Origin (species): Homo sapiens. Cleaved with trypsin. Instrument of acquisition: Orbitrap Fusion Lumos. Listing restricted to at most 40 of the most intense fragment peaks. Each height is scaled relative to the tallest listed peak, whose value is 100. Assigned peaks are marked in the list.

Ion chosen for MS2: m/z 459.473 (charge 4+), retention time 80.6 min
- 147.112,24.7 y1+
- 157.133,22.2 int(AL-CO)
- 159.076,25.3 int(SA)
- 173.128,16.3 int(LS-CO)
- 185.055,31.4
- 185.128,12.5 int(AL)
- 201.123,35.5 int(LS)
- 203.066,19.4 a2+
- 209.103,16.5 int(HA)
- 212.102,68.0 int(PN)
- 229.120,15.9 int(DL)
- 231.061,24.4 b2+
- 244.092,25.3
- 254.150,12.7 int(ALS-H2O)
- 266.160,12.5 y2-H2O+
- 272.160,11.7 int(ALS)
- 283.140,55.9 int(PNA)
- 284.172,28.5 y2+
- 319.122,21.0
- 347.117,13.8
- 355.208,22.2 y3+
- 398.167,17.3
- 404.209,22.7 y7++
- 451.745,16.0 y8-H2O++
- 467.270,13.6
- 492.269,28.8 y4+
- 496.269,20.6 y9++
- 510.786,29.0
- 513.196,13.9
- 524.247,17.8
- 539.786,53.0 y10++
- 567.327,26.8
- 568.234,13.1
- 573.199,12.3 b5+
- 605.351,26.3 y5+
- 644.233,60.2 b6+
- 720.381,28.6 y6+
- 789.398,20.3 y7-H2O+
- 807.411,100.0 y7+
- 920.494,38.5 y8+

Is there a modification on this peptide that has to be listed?
No, there is none to report.

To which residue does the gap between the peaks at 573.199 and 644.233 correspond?
The spacing of 71.034 matches alanine (A), whose residue mass is 71.037.

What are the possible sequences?
DDMPNALSALSDLHAHK (0.99)

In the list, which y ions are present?
y1, y2, y3, y4, y5, y6, y7, y8, y9 and y10.